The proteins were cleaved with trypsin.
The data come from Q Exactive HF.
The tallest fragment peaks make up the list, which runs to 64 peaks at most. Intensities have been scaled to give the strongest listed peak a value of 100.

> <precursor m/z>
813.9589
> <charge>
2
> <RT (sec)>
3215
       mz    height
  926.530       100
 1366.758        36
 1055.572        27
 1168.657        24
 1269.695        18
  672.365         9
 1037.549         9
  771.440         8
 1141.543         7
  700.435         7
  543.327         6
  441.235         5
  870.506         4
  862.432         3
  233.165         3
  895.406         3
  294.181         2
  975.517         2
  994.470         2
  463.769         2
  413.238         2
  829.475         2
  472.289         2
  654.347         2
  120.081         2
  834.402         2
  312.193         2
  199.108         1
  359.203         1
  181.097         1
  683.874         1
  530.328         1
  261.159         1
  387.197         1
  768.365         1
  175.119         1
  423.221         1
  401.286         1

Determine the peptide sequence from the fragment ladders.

The precursor, m/z 813.9589 with charge state 2+, has neutral mass 1625.903 Da.

y ions: C-terminus first, starting mass water plus a proton (19.018):
y1 175.119: +156.101 = R
y3 401.286: +226.167 = a mass that would fit L/I + L/I
y4 530.328: +129.042 = E
y6 700.435: +170.107 = a gap that could be A + V, or G + L/I
y7 829.475: +129.040 = E
y8 926.530: +97.055 = P
y9 1055.572: +129.042 = E
y10 1168.657: +113.085 = L/I
y11 1269.695: +101.038 = T
y12 1366.758: +97.063 = P
From the end of the y ladder to the whole peptide (MH+): 260.15 = a gap that could be F + L/I

Putting the steps together: [gap 260.15]PTLEPE[gap 170.107]E[gap 226.167]R. This is not a full sequence. L is written for L/I.

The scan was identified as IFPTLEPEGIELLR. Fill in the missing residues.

- IF: calculated 260.152, observed 260.15
- GI: calculated 170.106, observed 170.107
- LL: calculated 226.168, observed 226.167
Peptide mass: 1625.903 Da (calculated).

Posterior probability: 99%
Fragment matches: y1 = 175.119, y3 = 401.286, y4 = 530.328, y6 = 700.435, y7 = 829.475, y8 = 926.530, y8^2 = 463.769, y9 = 1055.572, y10 = 1168.657, y11 = 1269.695, y12 = 1366.758, b2 = 261.159, a2 = 233.165, internal PT-H2O = 181.097, internal PT = 199.108, internal PTL-H2O = 294.181, internal PTL = 312.193, internal GIEL = 413.238, internal PTLE = 441.235, imm F = 120.081